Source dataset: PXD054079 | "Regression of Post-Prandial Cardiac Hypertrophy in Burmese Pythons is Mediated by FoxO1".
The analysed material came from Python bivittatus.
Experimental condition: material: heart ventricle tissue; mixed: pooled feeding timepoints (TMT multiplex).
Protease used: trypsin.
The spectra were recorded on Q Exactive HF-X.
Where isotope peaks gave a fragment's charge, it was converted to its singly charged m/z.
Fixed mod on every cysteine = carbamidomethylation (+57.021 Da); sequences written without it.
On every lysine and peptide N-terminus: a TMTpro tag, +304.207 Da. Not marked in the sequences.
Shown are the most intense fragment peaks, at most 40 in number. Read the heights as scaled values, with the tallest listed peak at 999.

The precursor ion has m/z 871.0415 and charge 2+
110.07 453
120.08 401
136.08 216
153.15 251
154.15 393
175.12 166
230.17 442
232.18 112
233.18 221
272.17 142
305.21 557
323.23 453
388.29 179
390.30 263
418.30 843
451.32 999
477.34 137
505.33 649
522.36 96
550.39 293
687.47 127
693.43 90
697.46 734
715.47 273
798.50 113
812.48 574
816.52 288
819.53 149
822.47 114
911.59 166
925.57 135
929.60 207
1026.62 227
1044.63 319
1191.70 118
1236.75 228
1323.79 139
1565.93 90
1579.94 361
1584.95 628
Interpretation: LSPITIN(deam)FVK (confident)
Modifications: deamidation on N7; Molecular formula: C70[13C]14H139N13[15N]4O21; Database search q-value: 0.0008; From protein: ATP synthase peripheral stalk subunit OSCP, mitochondrial (ATP5PO, A0A9F2MVE1); Location: 100-109; Precursor neutral mass: 1740.068 Da; Residues whose order the peaks leave open: P3-I4
Peak annotations: 451.32 y1, 418.30 b1, 697.46 y3, 505.33 b2, 812.48 y4, 305.21 intact tag, 120.08 immonium F, 1044.63 b7, 550.39 y2, 816.52 b5, 715.47 b4, 390.30 a1, 1236.75 y8, 1026.62 y6, 929.60 b6, 911.59 b6-H2O, 1323.79 y9, 477.34 a2, 925.57 y5, 687.47 a4, 1191.70 b8, 798.50 b5-H2O